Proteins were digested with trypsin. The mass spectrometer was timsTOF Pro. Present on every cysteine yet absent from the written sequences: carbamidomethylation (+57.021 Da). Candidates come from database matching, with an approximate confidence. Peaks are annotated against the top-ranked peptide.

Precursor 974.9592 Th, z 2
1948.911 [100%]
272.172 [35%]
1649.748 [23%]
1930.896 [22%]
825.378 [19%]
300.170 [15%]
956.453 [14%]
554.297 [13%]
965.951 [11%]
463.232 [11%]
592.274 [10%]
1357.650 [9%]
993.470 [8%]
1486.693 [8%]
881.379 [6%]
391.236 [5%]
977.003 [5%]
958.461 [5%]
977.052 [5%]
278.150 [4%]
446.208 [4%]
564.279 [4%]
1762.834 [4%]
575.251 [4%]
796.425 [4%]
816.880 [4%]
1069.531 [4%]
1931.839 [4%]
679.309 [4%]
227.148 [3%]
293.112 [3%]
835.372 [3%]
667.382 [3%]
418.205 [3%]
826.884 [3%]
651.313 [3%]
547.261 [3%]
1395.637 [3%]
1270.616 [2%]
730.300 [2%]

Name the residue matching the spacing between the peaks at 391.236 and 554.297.
Gap: 163.061 | Match: tyrosine (Y) | Residue mass: 163.063

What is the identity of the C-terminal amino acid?
The residue is lysine (K).

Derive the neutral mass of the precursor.
The value is 1947.904 Da, the product of (m/z − 1.00728) and 2.

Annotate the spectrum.
272.17: a2
278.15: y2
293.11: internal YE
300.17: b2
391.24: y3
463.23: b3
554.30: y4
564.28: a4
592.27: b4
651.31: a5
667.38: y5
679.31: b5
796.43: y6
825.38: y13²⁺
956.45: y7
965.95: precursor-H2O²⁺
993.47: b8
1069.53: y8
1270.62: y10
1357.65: y11
1395.64: b11
1486.69: y12
1649.75: y13
1762.83: y14
1948.91: precursor

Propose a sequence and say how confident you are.
#1 WLYESSNICELYLMK [99%]

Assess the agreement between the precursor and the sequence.
With a calculated m/z of 974.9628, the error comes to -3.7 ppm.

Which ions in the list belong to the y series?
y2, y3, y4, y5, y6, y7, y8, y10, y11, y12, y13 and y14.

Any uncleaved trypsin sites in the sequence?
It has none.